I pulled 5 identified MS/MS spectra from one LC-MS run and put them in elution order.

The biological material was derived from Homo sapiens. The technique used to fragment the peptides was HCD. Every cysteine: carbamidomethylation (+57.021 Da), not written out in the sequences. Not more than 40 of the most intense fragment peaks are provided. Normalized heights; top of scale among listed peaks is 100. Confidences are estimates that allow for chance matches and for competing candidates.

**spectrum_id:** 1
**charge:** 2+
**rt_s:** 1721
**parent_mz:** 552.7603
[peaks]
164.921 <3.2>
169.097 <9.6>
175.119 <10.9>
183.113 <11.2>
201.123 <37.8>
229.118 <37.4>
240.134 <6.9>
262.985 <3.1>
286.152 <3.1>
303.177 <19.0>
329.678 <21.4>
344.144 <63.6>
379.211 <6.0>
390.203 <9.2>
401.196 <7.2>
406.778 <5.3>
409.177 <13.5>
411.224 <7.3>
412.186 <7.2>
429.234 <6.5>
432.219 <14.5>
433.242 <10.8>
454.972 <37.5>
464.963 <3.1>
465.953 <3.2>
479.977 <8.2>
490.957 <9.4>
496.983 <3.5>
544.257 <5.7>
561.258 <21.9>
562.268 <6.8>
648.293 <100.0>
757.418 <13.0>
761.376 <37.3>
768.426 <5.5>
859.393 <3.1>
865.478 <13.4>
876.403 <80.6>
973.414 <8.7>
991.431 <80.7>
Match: IDDLSEEQR (confidence 99%)
Peak assignments:
y5 648.293
y8 991.431
y7 876.403
b3 344.144
a2 201.123
b2 229.118
y6 761.376
y4 561.258
y2 303.177
y3 432.219
y1 175.119
y8-H2O 973.414
b5 544.257
y2-NH3 286.152

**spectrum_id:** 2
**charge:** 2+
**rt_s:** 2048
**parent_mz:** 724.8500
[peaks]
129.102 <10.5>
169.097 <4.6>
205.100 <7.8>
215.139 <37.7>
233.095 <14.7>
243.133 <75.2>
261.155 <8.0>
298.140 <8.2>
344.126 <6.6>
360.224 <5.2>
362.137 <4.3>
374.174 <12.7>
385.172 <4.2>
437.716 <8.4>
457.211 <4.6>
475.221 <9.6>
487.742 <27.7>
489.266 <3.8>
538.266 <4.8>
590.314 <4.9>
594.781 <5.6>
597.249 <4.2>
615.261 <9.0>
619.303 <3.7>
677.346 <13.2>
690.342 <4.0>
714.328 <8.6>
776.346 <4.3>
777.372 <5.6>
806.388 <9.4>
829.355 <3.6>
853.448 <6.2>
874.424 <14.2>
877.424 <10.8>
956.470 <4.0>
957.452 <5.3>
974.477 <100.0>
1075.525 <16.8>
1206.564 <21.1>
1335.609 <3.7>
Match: IEMTPAESTEVNK (confidence 99%)
Peak assignments:
y9 974.477
b2 243.133
a2 215.139
y9++ 487.742
y11 1206.564
y10 1075.525
int(MT) 233.095
y6 677.346
b3 374.174
y8 877.424
y1-H2O 129.102
b4 475.221
y7 806.388
int(PAESTE) 615.261
int(PAE) 298.140
y2 261.155
int(MT-CO) 205.100
int(EMT-H2O) 344.126
y11-H2O++ 594.781
y9-NH3 957.452
y3 360.224
y5 590.314
y10++ 538.266
b4-H2O 457.211
int(PA) 169.097
int(EMT) 362.137
int(PAES) 385.172
y9-H2O 956.470
y4 489.266
y12 1335.609

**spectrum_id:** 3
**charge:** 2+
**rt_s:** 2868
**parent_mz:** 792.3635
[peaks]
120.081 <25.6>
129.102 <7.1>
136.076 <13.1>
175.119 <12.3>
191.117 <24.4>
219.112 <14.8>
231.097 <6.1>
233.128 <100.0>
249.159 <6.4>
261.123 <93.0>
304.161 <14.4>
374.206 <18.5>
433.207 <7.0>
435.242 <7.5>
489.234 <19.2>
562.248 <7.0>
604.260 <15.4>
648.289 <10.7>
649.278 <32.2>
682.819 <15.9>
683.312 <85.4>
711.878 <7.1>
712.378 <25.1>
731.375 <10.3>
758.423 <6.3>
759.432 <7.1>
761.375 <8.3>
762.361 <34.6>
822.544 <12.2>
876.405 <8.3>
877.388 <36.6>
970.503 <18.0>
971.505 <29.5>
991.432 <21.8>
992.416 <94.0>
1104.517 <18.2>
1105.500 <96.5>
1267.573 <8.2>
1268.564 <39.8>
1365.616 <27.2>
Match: FAPYIDDLSEEQ(deam)R (confidence 99%)
Peak assignments:
int(PY-CO) 233.128
y9 1105.500
y8 992.416
int(PY) 261.123
y11++ 683.312
y10 1268.564
y7 877.388
y6 762.361
y5 649.278
y11 1365.616
immonium F 120.081
a2 191.117
int(PYID) 489.234
int(PYI) 374.206
int(PYIDD) 604.260
b2 219.112
y2 304.161
immonium Y 136.076
y1 175.119
y3 433.207
y4 562.248

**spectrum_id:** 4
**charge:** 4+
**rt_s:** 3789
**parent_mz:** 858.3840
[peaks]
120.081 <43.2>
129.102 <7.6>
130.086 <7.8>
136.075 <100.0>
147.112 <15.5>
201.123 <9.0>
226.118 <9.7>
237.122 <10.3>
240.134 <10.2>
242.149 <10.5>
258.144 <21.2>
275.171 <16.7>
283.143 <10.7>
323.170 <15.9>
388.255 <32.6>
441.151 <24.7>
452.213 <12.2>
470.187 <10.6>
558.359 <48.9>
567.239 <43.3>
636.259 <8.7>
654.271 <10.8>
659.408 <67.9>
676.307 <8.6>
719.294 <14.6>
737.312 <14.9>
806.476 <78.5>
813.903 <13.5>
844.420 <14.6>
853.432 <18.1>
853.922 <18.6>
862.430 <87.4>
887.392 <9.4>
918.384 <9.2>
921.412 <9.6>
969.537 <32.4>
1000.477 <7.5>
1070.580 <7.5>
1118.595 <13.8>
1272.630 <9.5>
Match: GEGSCYTSLISDICYPPQEDSTYFTGILQK via the M+1 peak (confidence 90%)
Peak assignments:
immonium Y 136.075
y15++ 862.430
y7 806.476
y6 659.408
y5 558.359
int(PPQED) 567.239
immonium F 120.081
y3 388.255
y8 969.537
y2-NH3 258.144
y15-NH3++ 853.922
y15-H2O++ 853.432
y2 275.171
int(PPQ) 323.170
y1 147.112
y14++ 813.903
int(PPQE) 452.213
int(PPQEDS) 654.271
int(PQED) 470.187
int(LQ) 242.149
int(PQ) 226.118
int(SL) 201.123
y1-NH3 130.086
y1-H2O 129.102
y9 1070.580

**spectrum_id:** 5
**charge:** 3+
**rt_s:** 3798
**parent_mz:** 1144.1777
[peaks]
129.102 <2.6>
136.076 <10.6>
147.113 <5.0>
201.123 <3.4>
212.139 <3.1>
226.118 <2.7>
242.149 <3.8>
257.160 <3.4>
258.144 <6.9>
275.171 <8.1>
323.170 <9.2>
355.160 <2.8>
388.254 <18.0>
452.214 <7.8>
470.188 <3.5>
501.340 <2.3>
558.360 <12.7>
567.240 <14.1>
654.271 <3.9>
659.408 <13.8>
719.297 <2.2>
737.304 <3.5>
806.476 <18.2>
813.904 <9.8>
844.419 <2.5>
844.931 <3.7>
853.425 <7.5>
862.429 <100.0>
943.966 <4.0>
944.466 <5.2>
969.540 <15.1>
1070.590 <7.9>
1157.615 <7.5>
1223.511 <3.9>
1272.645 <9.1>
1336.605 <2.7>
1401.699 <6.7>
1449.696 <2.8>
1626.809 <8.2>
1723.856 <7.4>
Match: GEGSCYTSLISDICYPPQEDSTYFTGILQK via the M+1 peak (confidence 90%)
Peak assignments:
y15++ 862.429
y7 806.476
y3 388.254
y8 969.540
int(PPQED) 567.240
y6 659.408
y5 558.360
immonium Y 136.076
y14++ 813.904
int(PPQ) 323.170
y11 1272.645
y14 1626.809
y2 275.171
y9 1070.590
int(PPQE) 452.214
y15-H2O++ 853.425
y10 1157.615
y15 1723.856
y2-NH3 258.144
y12 1401.699
y16++ M+1 944.466
y1 147.113
y16++ 943.966
int(PPQEDS) 654.271
int(LQ) 242.149
int(PQED) 470.188
y2-H2O 257.160
int(SL) 201.123
int(PQE) 355.160
int(PQ) 226.118
y1-H2O 129.102
y4 501.340